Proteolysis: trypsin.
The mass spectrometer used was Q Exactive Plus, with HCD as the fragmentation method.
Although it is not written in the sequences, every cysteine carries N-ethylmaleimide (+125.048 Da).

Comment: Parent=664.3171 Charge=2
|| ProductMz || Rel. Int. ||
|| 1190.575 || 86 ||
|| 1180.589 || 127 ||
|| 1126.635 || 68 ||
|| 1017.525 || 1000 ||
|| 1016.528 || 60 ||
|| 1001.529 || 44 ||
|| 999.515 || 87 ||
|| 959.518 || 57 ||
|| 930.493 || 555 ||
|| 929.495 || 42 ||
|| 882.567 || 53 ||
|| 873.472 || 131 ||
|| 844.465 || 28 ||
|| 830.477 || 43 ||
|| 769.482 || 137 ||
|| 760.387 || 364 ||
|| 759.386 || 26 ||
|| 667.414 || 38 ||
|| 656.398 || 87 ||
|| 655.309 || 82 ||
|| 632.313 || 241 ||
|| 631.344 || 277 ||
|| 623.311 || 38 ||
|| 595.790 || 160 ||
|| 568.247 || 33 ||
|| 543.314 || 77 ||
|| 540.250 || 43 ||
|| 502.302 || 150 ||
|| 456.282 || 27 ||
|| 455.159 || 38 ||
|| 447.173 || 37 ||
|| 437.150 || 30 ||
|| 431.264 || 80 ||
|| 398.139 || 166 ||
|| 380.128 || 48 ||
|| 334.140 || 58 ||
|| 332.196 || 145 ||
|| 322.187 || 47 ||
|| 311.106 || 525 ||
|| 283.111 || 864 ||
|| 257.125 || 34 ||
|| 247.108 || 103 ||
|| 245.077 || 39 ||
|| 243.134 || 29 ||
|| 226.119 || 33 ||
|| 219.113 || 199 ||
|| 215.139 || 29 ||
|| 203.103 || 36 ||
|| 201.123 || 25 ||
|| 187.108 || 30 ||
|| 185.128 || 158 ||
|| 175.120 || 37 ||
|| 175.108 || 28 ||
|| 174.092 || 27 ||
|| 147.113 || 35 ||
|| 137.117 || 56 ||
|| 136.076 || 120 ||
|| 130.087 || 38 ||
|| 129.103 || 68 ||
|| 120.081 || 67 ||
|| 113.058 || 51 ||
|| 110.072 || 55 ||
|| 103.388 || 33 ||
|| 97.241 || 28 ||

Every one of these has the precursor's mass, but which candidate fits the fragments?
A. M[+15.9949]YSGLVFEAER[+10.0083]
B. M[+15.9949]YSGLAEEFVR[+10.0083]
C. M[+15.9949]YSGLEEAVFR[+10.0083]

Answer: C, M[+15.9949]YSGLEEAVFR[+10.0083]. How many b and y ions match? 10 for A, 11 for B and 14 for C.

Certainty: confident, 99%
Assigned peaks:
mz,ion
120.081,Imm-F
136.076,Imm-Y
185.128,y1
215.139,internal-LE-CO
243.134,internal-LE
247.108,b2-CH4SO
283.111,a2
311.106,b2
332.196,y2
334.140,b3-CH4SO
380.128,b3-H2O
398.139,b3
431.264,y3
437.150,b4-H2O
455.159,b4
502.302,y4
540.250,a5
568.247,b5
631.344,y5
632.313,p-CH4SO++
655.309,p-H2O++
760.387,y6
873.472,y7
930.493,y8
999.515,y9-H2O
1017.525,y9
1180.589,y10